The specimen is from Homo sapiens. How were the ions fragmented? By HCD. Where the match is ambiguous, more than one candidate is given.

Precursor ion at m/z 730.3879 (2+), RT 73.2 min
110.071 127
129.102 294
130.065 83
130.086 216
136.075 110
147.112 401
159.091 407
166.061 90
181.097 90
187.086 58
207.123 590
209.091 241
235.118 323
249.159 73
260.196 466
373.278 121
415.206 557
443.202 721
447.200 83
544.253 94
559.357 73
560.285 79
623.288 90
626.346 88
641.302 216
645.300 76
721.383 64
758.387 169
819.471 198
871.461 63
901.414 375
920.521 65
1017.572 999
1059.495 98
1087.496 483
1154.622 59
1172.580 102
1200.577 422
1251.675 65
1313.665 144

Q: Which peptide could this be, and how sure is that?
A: [Gln->pyro-Glu]-QPPHPTPYWILK
P(correct): 99%
Runners-up: none close

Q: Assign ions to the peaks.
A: y(8) (1017.572) | b(4) (443.202) | internal-PH-CO (207.123) | a(4) (415.206) | b(9) (1087.496) | y(2) (260.196) | b(10) (1200.577) | Imm-W (159.091) | y(1) (147.112) | b(8) (901.414) | internal-PH (235.118) | y(1)-H2O (129.102) | b(2) (209.091) | y(1)-NH3 (130.086) | b(6) (641.302) | y(6) (819.471) | internal-PTPYWI (758.387) | b(11) (1313.665) | Imm-H (110.071) | y(3) (373.278) | Imm-Y (136.075) | a(10) (1172.580) | a(9) (1059.495) | b(9)(2+) (544.253) | b(6)-H2O (623.288) | a(2) (181.097) | y(10)(2+) (626.346) | internal-PYW (447.200) | internal-PYWI (560.285) | internal-PTPYW (645.300) | y(4) (559.357) | y(10) (1251.675) | y(7) (920.521) | prec-H2O(2+) (721.383) | y(9) (1154.622)

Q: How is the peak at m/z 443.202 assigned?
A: Peak at m/z 443.202, assigned b(4): the first 4 residues (QPPH), charge 1+.

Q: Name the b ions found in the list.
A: b2, b4, b6, b8, b9, b10 and b11.

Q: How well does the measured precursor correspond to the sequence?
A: We calculate m/z 730.3903, so the error is -3.2 ppm.

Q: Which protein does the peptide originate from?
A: Cathepsin W (CTSW, P56202), residues 319 to 330.